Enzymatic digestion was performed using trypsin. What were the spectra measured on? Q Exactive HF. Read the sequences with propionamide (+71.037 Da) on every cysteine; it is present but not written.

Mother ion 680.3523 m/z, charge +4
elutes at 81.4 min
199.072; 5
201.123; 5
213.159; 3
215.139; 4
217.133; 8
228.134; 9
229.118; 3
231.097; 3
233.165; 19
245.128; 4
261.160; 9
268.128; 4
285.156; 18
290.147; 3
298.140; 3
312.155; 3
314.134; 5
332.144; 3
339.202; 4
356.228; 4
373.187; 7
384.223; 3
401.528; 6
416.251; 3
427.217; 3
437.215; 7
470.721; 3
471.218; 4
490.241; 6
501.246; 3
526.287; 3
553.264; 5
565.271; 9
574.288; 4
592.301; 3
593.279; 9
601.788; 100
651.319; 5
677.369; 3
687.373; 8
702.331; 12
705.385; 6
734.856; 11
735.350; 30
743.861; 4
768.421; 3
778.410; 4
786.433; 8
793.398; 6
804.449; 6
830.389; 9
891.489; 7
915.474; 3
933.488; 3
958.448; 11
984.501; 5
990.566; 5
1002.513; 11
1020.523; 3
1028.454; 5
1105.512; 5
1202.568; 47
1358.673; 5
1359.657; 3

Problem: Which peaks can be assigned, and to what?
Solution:
y2 +DR 290.147
y3 +F 437.215
y4 +Q 565.271
y5 +H 702.331
y6 +Q 830.389
y7 +Q 958.448
y8 +F 1105.512
y8^2 553.264
y9 +P 1202.568
y9^2 601.788
y9^3 401.528
y10^2 +V 651.319
y11 +G 1358.673
y12^2 +Q 743.861
y13^2 +V 793.398
b2 +LF 261.160
b5 +TET 592.301
b6 +L 705.385
b7 +V 804.449
b8 +E 933.488
b9 +S 1020.523
y7-H2O^2 470.721
y7-NH3^2 471.218
y9-NH3^2 593.279
y12-H2O^2 734.856
y12-NH3^2 735.350
b5-H2O 574.288
b6-H2O 687.373
b7-H2O 786.433
b8-H2O 915.474
b9-H2O 1002.513
a2 233.165
int(SL) 201.123
int(LV) 213.159
int(TL) 215.139
int(PF-CO) 217.133
int(VQ) 228.134
int(VE) 229.118
int(TE) 231.097
int(PF) 245.128
int(VQG) 285.156
int(TET-H2O) 314.134
int(TET) 332.144
int(PFQ) 373.187
int(VQGV) 384.223
int(PFQQ) 501.246

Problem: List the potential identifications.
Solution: LFTETLVESLVQGVPFQQHQFDR (99%)

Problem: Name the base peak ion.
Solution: At m/z 601.788 the ion is y9^2, which denotes the last 9 residues (PFQQHQFDR), charge 2+.

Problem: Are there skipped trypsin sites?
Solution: There are none.

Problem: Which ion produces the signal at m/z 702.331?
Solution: The peak at m/z 702.331 is the ion y5, which here means the last 5 residues (HQFDR), charge 1+.

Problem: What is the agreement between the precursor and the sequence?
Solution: Theoretical m/z 680.3526; mass error -0.4 ppm.